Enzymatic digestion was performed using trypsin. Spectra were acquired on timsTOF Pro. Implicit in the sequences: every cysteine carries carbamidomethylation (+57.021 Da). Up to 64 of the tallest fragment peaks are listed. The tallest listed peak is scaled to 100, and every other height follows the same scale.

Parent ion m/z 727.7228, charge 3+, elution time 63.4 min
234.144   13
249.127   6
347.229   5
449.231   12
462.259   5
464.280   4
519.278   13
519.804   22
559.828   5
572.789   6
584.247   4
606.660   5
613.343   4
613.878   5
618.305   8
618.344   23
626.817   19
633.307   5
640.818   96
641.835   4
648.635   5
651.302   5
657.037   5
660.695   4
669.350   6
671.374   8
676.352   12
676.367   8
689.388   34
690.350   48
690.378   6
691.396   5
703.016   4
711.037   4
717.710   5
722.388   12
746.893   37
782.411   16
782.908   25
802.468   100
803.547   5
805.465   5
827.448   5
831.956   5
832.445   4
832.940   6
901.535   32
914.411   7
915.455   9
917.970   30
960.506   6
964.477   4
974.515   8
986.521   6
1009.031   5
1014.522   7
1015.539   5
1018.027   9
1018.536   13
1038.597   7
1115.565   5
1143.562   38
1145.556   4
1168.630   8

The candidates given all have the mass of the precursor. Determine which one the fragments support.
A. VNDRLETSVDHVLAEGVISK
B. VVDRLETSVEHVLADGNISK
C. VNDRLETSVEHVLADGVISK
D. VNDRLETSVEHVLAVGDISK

Final answer: D, VNDRLETSVEHVLAVGDISK. Ion matches (b and y): 7 for A, 6 for B, 18 for C and 20 for D.

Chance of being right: 99%
Identified fragments:
ion	m/z
y8	802.468
b11++	640.818
b12++	690.350
b10	1143.562
b13++	746.893
y7	689.388
y9	901.535
b17++	917.970
b14++ M+1	782.908
y6	618.344
y10++	519.804
b14++	782.411
y5	519.278
y2	234.144
b19++ M+1	1018.536
b8-H2O++	449.231
b19++	1018.027
b8	915.455
y7-H2O	671.374
b18++	974.515
b9	1014.522
y10	1038.597
a9	986.521
y3	347.229
b19-H2O++	1009.031
a10	1115.565
y4	462.259